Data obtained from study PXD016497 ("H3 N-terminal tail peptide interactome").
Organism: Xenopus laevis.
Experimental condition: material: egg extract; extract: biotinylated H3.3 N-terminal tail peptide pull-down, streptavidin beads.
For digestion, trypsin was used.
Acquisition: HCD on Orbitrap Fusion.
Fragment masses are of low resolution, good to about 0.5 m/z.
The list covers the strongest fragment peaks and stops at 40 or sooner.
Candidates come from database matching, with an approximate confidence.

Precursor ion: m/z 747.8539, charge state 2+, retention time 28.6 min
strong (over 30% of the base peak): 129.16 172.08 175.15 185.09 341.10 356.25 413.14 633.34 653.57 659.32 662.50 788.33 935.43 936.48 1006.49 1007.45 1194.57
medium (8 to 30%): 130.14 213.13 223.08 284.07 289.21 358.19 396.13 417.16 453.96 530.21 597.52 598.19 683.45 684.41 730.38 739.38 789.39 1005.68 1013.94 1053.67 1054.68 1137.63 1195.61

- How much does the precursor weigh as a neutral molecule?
  The expression (m/z − 1.00728) × 2 evaluates to 1493.693 Da.

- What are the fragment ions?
  172.08 [b(2)+]; 175.15 [y(1)+]; 284.07 [b(3)-NH3+]; 289.21 [y(2)+]; 341.10 [b(4)-NH3+]; 358.19 [b(4)+]; 417.16 [y(3)+]; 530.21 [y(4)+]; 659.32 [y(5)+]; 662.50 [y(11)++]; 788.33 [y(6)+]; 789.39 [y(6)+ isotope]; 935.43 [y(7)+]; 936.48 [y(7)+ isotope]; 1006.49 [y(8)+]; 1007.45 [y(8)+ isotope]; 1137.63 [y(9)+]; 1194.57 [y(10)+]; 1195.61 [y(10)+ isotope]

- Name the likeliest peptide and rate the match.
  GNEGMAFEELKNR
Match confidence: 0.99

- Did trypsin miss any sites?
  1 (after K11).

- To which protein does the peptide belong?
  Replication protein A 32 kDa subunit-A (rpa2-a, Q6IP18), residues 227 to 239 (shared; other genes: 2).